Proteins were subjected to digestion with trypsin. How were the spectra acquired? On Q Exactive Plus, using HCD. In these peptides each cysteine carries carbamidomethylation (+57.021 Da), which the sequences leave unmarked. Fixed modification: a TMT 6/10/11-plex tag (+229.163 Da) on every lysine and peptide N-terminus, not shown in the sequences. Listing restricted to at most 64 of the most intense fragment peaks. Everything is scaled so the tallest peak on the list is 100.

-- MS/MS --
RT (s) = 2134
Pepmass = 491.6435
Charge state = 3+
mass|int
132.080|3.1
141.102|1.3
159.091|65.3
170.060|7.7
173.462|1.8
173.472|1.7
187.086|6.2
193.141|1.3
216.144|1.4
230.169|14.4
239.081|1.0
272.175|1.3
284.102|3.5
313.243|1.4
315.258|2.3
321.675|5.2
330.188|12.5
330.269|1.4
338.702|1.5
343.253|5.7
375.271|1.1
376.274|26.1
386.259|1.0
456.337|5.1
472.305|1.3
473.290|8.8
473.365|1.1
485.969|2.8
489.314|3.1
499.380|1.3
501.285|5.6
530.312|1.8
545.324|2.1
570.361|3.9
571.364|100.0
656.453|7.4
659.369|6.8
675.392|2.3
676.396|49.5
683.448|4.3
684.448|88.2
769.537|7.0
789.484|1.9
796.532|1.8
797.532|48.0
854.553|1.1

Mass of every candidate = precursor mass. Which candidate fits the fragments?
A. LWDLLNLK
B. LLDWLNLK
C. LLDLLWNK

It is C, LLDLLWNK. For the b and y ions, the match counts are 2 for A, 4 for B and 9 for C.

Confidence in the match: 99%
Peak identities: 159.091 = imm W | 230.169 = tag ion | 315.258 = a(1) | 330.188 = y(3)-NH3++ | 338.702 = y(3)++ | 343.253 = b(1) | 376.274 = y(1) | 456.337 = b(2) | 472.305 = y(2)-H2O | 473.290 = y(2)-NH3 | 485.969 = parent-NH3+++ | 571.364 = b(3) | 656.453 = a(4) | 659.369 = y(3)-NH3 | 676.396 = y(3) | 684.448 = b(4) | 769.537 = a(5) | 789.484 = y(4) | 797.532 = b(5)